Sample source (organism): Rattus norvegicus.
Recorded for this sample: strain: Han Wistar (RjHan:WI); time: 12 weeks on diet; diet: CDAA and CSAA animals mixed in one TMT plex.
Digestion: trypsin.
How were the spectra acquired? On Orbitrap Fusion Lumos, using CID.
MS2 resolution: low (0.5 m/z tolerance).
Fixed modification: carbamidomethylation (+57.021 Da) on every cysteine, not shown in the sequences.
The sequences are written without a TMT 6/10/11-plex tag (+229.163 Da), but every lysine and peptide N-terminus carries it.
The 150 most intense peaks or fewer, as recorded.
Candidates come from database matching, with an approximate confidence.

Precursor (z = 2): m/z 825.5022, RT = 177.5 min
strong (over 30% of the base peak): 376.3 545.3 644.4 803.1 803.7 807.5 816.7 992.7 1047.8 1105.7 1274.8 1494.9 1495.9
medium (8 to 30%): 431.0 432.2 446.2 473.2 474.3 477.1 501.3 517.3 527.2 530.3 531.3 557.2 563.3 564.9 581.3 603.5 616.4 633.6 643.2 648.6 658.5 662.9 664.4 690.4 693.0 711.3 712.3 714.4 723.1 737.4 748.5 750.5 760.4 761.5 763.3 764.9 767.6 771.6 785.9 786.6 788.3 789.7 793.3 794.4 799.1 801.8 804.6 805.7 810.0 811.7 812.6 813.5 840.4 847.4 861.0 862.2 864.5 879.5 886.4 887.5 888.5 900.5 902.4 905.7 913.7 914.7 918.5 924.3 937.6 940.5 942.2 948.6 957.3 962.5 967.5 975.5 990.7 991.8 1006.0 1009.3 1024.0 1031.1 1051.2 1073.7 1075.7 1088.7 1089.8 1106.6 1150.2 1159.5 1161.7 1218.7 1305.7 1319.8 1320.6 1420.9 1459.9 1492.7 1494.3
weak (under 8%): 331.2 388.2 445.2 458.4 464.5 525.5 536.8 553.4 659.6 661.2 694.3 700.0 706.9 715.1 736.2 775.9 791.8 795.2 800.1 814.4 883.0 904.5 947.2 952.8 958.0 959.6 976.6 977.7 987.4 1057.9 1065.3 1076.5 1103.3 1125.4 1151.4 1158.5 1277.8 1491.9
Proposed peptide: TTILQNFNLK (almost certain)
Matched intensity: 29% | Backbone bonds with an ion: 9 of 9
Peak identities: 376.3 is y1, 603.5 is y3, 750.5 is y4, 864.5 is y5, 992.7 is y6, 1105.7 is y7, 553.4 is y7^2, 1218.7 is y8, 1319.8 is y9, 331.2 is b1, 432.2 is b2, 545.3 is b3, 658.5 is b4, 786.6 is b5, 900.5 is b6, 1047.8 is b7, 1161.7 is b8, 1274.8 is b9, 1088.7 is y7-17, 517.3 is a3, 816.7 is prec-18^2, 659.6 is b4 isotope, 1089.8 is y7-17 isotope, 1106.6 is y7 isotope, 1320.6 is y9 isotope